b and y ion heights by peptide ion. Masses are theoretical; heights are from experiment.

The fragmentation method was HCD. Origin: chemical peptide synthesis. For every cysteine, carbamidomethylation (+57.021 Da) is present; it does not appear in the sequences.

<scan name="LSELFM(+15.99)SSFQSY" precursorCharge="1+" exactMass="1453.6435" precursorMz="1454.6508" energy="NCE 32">
<mzs>182.081 201.123 330.166 397.172 443.250 590.318 737.354 824.386 911.418 1058.486</mzs>
<intensities>8 12 100 8 43 26 17 8 8 4</intensities>
<ann>"y1" "b2" "b3" "y3" "b4" "b5" "b6" "b7" "b8" "b9"</ann>
</scan>

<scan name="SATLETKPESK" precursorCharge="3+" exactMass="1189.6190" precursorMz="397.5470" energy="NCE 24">
<mzs>147.113 159.076 230.624 234.145 260.124 345.195 409.716 460.240 466.258 516.782 552.301 588.335 689.383 818.425 931.509</mzs>
<intensities>2 25 3 15 5 10 11 17 23 100 18 3 11 20 1</intensities>
<ann>"y1" "b2" "y4++" "y2" "b3" "y6++" "y7++" "y4" "y8++" "y9++" "y10++" "y5" "y6" "y7" "y8"</ann>
</scan>

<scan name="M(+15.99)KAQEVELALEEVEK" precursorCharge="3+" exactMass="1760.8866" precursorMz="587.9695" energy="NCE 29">
<mzs>147.113 276.155 302.642 347.175 352.176 373.700 375.224 409.219 416.697 465.761 473.239 475.233 504.266 508.758 604.276 633.309 703.344 746.393 817.430 832.387 930.514 945.471 1016.508 1059.557</mzs>
<intensities>10 10 12 4 14 9 14 3 30 4 18 8 21 8 48 62 29 96 100 75 47 10 10 29</intensities>
<ann>"y1" "y2" "b5++" "b3" "b6++" "y6++" "y3" "y7++" "b7++" "y8++" "b8++" "b4" "y4" "b9++" "b5" "y5" "b6" "y6" "y7" "b7" "y8" "b8" "b9" "y9"</ann>
</scan>

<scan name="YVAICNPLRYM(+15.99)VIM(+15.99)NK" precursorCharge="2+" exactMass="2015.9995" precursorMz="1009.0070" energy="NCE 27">
<mzs>147.113 261.156 263.139 334.176 408.191 447.260 521.275 625.821 699.339 721.334 748.873 785.881 805.415 842.423 877.941 931.471 1087.572 1250.635 1296.680 1496.739 1570.754 1609.823 1754.875 1756.858</mzs>
<intensities>16 42 32 68 100 16 42 11 26 11 21 16 16 21 47 16 26 16 21 42 16 63 11 11</intensities>
<ann>"y1" "y2" "b2" "b3" "y3" "b4" "y4" "b10++" "b11++" "b6" "b12++" "y12++" "b13++" "y13++" "y14++" "b8" "b9" "b10" "y10" "b12" "y12" "b13" "y14" "b14"</ann>
</scan>

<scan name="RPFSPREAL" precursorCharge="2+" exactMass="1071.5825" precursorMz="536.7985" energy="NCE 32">
<mzs>132.102 203.139 254.161 371.211 401.230 435.733 458.748 471.251 488.262 585.336 672.367 819.436 916.489</mzs>
<intensities>13 10 5 23 5 18 20 23 19 11 15 17 100</intensities>
<ann>"y1" "y2" "b2" "b6++" "b3" "b7++" "y8++" "b8++" "b4" "y5" "y6" "y7" "y8"</ann>
</scan>

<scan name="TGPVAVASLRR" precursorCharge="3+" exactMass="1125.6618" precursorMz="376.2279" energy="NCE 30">
<mzs>159.076 175.119 301.690 351.224 386.743 436.277 484.804 513.314 531.336 602.373 701.442 772.479 871.547</mzs>
<intensities>10 16 5 13 100 78 42 34 2 10 4 6 1</intensities>
<ann>"b2" "y1" "y5++" "y6++" "y7++" "y8++" "y9++" "y10++" "y4" "y5" "y6" "y7" "y8"</ann>
</scan>